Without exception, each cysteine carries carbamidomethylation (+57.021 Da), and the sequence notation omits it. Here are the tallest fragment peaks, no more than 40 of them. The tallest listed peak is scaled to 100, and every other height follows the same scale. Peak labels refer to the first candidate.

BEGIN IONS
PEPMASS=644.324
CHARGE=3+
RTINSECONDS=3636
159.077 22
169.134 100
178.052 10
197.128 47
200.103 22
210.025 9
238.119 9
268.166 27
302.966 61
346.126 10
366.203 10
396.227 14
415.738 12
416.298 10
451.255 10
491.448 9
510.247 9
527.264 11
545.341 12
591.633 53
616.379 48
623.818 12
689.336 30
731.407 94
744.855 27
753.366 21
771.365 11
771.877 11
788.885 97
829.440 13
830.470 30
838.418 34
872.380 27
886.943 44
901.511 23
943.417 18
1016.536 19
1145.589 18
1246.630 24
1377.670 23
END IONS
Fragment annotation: b2 159.08, internal-PV-CO 169.13, internal-PV 197.13, internal-AQ 200.10, b3-H2O 238.12, internal-PVA 268.17, internal-TED 346.13, y6++ 366.20, internal-PVAQ 396.23, y7++ 415.74, y3 416.30, y8++ 451.26, internal-PVAQM 527.26, y4 545.34, y16+++ 591.63, y5 616.38, y11++ 623.82, y12++ 689.34, y6 731.41, y13-NH3++ 744.86, y13++ 753.37, y14++ 788.89, y7 830.47, y15++ 838.42, y16++ 886.94, y8 901.51, y9 1016.54, y10 1145.59, y11 1246.63, y12 1377.67
Ranked matches:
- GTPVAQMTEDAVDAERLK - 99%
PTMs: none
Chemical formula: C80H135N23O30S
Matched intensity: 84%
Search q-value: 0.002
Protein match: Complement C3 (C3, P01024)
Residues: 984-1001
Residues the ladder does not order: G1-T2, R16-K18

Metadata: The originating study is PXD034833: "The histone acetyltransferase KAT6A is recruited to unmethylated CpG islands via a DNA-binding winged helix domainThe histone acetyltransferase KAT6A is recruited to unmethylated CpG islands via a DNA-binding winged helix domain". The sample comes from Homo sapiens. Digested with trypsin. The spectra come from Q Exactive HF, and fragmentation was by HCD.